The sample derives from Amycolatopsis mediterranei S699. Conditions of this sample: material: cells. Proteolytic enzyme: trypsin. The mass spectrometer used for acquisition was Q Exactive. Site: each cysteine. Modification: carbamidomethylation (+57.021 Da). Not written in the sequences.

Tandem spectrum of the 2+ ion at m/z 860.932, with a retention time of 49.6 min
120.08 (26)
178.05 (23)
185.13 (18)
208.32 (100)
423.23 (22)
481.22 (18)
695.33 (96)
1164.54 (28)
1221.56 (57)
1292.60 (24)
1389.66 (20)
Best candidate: LAFPAGPEADTDLTFR, 0.90
Modified residues: none; Elemental formula: C78H117N19O25; Theoretical neutral mass: 1719.8468 Da; Matched intensity: 67%; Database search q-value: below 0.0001; Species: Amycolatopsis mediterranei; Order not shown by the fragments: L1-A2, P7-L13, T14-R16
Peak annotations:
- imm(F), 120.08
- b2+, 185.13
- y3+, 423.23
- y13++, 695.33
- y10+, 1164.54
- y11+, 1221.56
- y12+, 1292.60
- y13+, 1389.66